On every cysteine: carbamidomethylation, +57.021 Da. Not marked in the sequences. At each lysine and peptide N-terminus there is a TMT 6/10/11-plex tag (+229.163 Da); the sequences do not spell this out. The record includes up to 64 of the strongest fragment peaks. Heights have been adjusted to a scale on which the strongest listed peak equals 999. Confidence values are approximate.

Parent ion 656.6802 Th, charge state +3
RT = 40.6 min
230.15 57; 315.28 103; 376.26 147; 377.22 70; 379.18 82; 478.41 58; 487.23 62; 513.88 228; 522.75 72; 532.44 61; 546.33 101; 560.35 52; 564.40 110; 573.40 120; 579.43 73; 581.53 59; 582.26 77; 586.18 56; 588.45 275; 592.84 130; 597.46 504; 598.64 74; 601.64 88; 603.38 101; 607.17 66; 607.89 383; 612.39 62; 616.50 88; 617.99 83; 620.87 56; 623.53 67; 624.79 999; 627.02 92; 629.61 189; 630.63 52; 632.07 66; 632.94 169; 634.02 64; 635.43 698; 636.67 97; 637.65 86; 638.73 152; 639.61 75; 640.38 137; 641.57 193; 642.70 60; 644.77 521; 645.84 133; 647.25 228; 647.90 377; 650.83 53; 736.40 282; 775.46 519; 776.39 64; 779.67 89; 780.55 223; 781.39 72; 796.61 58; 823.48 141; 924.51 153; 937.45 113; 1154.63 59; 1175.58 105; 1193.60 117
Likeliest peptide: TSQTQPTATSPLTSYR, probability 90%
Chemical formula: C81[13C]4H139N22[15N]O30 | Calculated monoisotopic mass: 1967.0163 Da | Intensity explained: 35% | Cleavages seen: 6 of 15 | Protein match: RAS protein activator like-3 (RASAL3, Q86YV0) | Residues: 9-24 | Organism: Homo sapiens
Peak identities:
| m/z | ion |
|---|---|
| 513.88 | b8-H2O(2+) |
| 522.75 | b8(2+) |
| 546.33 | b3 |
| 564.40 | b9-H2O(2+) |
| 573.40 | b9(2+) |
| 588.45 | y11-H2O(2+) |
| 597.46 | y11(2+) |
| 607.89 | b10-H2O(2+) |
| 647.25 | b4 |
| 650.83 | prec-H2O(3+) |
| 736.40 | y6 |
| 775.46 | b5 |
| 776.39 | b5 isotope |
| 823.48 | y7 |
| 924.51 | y8 |
| 1175.58 | y11-H2O |
| 1193.60 | y11 |

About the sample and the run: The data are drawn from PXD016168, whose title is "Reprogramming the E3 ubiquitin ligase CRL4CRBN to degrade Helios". Species of origin: Homo sapiens. Proteins were digested with trypsin. Run on Orbitrap Fusion Lumos, fragmented with CID. Fragments were measured at unit resolution, so match them within 0.5 m/z.